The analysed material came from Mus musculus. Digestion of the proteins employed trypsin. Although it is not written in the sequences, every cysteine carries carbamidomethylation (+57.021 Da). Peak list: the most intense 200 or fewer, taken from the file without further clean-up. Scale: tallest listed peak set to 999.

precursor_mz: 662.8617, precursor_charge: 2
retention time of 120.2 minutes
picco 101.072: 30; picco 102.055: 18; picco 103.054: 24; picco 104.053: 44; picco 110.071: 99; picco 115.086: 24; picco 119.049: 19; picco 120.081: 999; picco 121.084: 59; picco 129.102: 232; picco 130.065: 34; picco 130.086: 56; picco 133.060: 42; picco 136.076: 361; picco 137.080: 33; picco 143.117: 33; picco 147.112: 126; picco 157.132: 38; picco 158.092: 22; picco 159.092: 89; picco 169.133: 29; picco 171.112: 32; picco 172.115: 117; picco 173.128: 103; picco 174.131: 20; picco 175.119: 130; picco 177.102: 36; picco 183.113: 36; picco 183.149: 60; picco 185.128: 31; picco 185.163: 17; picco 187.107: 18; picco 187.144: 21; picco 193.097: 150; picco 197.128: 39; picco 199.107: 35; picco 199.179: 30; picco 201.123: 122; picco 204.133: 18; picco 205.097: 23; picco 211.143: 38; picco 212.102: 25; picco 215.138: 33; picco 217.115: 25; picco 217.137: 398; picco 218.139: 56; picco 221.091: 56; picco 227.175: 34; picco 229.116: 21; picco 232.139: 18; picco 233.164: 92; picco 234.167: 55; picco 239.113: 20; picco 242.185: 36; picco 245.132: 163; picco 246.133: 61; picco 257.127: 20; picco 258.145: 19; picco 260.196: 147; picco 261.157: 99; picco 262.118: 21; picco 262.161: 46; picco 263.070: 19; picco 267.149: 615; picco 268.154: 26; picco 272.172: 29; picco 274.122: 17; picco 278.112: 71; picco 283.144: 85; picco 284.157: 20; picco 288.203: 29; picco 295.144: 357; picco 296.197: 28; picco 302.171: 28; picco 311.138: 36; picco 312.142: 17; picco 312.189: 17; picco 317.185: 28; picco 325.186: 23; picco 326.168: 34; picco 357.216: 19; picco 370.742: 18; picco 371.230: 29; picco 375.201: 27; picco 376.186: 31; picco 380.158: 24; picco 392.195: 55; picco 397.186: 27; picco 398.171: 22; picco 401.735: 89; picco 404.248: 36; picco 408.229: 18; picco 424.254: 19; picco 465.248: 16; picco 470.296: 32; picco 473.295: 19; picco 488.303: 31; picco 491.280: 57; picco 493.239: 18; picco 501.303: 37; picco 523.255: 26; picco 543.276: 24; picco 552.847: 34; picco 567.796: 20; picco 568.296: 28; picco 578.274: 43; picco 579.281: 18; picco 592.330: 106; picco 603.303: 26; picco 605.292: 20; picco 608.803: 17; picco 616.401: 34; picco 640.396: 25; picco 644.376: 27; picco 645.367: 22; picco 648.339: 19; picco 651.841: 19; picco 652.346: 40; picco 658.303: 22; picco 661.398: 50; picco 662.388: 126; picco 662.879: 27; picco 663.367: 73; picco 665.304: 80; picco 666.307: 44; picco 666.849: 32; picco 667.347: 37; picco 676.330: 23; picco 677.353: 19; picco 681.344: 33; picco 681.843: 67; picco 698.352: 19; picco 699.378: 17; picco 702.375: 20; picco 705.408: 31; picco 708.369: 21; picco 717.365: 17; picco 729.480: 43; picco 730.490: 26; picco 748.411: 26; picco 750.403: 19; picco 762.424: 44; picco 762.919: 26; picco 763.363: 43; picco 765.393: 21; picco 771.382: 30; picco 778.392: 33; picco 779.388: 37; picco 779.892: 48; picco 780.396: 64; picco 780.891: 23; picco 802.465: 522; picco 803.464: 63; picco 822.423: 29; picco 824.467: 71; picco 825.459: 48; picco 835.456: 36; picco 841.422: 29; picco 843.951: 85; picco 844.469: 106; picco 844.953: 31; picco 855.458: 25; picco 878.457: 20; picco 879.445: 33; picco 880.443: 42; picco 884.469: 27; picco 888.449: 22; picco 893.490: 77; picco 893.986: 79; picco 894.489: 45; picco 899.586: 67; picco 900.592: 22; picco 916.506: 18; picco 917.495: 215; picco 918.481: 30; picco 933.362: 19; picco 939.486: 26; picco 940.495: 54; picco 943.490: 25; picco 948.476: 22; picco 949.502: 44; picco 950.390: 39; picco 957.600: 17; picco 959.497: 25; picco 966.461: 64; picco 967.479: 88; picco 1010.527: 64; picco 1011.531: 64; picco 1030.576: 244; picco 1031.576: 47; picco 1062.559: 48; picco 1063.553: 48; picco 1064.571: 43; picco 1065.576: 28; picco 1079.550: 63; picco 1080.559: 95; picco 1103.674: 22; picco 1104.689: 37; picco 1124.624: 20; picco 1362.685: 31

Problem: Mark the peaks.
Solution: 147.112 = y1, 260.196 = y2, 404.248 = y4, 491.280 = y5, 592.330 = y6, 705.408 = y7, 802.465 = y8, 401.735 = y8^2, 917.495 = y9, 1030.576 = y10, 295.144 = b2, 408.229 = b3, 523.255 = b4, 129.102 = y1-H2O, 130.086 = y1-NH3, 242.185 = y2-H2O, 267.149 = a2, 258.145 = int(SGI), 284.157 = int(ITS-H2O), 302.171 = int(ITS), 312.189 = int(PIT), 326.168 = int(LDP), 376.186 = int(FLD), 543.276 = int(PITSSG), 120.081 = F immonium, 121.084 = F immonium 13C, 268.154 = a2 13C, 803.464 = y8 13C, 1031.576 = y10 13C

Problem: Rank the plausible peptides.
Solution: FFLDPITSSGIK
Confidence: 99%
Runners-up: n/a

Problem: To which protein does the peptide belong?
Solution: Lysophosphatidylserine lipase ABHD12 (Abhd12, Q99LR1), residues 300 to 311.

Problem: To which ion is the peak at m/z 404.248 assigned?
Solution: m/z 404.248 is assigned as y4, that is, the last 4 residues (SGIK), charge 1+.

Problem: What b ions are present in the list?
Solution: b2, b3 and b4.

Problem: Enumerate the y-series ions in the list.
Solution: y1, y2, y4, y5, y6, y7, y8, y9 and y10.